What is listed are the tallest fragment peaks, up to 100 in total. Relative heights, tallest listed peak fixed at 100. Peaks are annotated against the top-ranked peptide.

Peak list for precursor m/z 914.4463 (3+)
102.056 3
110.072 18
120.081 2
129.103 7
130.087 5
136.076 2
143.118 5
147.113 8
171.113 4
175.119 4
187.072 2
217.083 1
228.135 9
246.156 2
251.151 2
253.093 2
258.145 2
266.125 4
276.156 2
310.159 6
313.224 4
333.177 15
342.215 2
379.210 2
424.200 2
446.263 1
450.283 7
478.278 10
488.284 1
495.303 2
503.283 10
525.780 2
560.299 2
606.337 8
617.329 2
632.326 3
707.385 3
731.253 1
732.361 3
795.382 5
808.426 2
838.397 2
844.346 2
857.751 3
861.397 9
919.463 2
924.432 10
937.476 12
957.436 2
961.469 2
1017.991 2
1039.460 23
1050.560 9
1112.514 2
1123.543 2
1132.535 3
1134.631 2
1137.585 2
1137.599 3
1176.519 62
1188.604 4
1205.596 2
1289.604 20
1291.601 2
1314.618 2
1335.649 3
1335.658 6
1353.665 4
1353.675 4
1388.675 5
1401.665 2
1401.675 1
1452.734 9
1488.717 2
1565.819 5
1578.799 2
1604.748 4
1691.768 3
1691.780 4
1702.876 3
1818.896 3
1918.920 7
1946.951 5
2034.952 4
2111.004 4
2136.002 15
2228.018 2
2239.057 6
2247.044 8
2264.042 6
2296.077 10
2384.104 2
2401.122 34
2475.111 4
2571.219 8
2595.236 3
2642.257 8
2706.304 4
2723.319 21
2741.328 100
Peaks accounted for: y1 +K at 147.113, y2 +E at 276.156, y3 +G at 333.177, y4 +I at 446.263, y5 +G at 503.283, y6 +E at 632.326, y8 +EY at 924.432, y9 +D at 1039.460, y10 +H at 1176.519, y11 +I at 1289.604, y12 +V at 1388.675, y14 +SE at 1604.748, y15 +S at 1691.780, y18 +TEI at 2034.952, y19 +T at 2136.002, y20 +Q at 2264.042, y20(2+) at 1132.535, y21 +H at 2401.122, y23 +GL at 2571.219, y23(3+) at 857.751, y24 +A at 2642.257, b2 +VA at 171.113, b3 +G at 228.135, b5 +LH at 478.278, b6 +Q at 606.337, b7 +T at 707.385, b8 +T at 808.426, b9 +E at 937.476, b10 +I at 1050.560, b10(2+) at 525.780, b11 +S at 1137.585, b13 +SE at 1353.665, b14 +V at 1452.734, b15 +I at 1565.819, b16 +H at 1702.876, b18 +DE at 1946.951, b20 +YE at 2239.057, b21 +G at 2296.077, b24 +IGE at 2595.236, y1-H2O at 129.103, y1-NH3 at 130.087, y2-H2O at 258.145, y20-NH3 at 2247.044, y21-NH3 at 2384.104, b9-H2O at 919.463, b11-H2O(2+) at 560.299, b13-H2O at 1335.658, a2 at 143.118, a5 at 450.283, precursor at 2741.328, int(EG) at 187.072, int(SE) at 217.083, int(LH) at 251.151, int(HD) at 253.093, int(HQ) at 266.125, int(LHQ) at 379.210, imm(E) at 102.056, imm(H) at 110.072, imm(Y) at 136.076
Candidates, best first:
1) VAGLHQTTEISSEVIHDEYEGIGEK - 99%
Calculated monoisotopic mass: 2740.3192 Da | From protein: DNA/RNA-binding protein Alba-like domain-containing protein (Tb04.29M18.710, Q583I9) | Location: 84-108 | Protein's organism: Trypanosoma brucei | Measured neutral mass: 2740.317 Da | Stretches of unproven order: S12-E13

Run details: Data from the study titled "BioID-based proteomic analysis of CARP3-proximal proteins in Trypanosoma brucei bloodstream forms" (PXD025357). Derived from Trypanosoma brucei. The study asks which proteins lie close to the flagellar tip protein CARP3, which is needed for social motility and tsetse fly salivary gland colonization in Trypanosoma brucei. The sample: material: cells; time: bloodstream form. Digestion of the proteins employed trypsin. Measured on Q Exactive. Note that fragments of known charge are reported as if singly charged.